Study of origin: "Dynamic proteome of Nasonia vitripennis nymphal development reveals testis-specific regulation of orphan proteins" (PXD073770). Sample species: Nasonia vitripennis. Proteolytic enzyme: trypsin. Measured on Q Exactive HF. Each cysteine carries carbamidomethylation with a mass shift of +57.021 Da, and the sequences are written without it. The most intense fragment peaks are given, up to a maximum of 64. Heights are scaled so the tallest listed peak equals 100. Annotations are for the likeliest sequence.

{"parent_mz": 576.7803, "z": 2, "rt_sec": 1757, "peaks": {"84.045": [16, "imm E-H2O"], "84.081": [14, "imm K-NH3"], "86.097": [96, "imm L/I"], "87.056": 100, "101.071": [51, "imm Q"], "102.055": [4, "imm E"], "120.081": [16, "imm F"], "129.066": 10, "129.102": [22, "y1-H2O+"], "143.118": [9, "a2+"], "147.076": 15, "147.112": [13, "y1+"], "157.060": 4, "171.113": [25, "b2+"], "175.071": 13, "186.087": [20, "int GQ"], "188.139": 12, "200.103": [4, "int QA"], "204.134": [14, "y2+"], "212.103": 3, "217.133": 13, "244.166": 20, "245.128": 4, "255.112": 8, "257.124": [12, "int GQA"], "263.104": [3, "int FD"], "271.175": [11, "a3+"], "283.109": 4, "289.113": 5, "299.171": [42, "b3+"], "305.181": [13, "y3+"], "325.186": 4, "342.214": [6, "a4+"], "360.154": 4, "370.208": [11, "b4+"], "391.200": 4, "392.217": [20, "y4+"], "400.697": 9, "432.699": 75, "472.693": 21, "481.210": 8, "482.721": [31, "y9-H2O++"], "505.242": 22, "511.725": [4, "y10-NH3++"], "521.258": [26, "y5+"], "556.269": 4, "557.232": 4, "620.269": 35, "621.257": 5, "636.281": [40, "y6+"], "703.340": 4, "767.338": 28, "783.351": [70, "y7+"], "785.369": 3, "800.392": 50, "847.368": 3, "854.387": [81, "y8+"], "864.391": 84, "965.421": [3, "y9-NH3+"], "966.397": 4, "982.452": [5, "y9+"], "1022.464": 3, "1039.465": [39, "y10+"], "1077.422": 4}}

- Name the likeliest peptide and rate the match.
  #1 LGQAFDESTGK [0.99]
Apparently also in the isolation window: SSNPFDNM[Oxidation]PK, charge 2, m/z 576.75; its peaks: 175.071 -> b2+, 244.166 -> y2+, 289.113 -> b3+, 391.200 -> y3+, 505.242 -> y4+, 620.269 -> y5+, 767.338 -> y6+, 864.391 -> y7+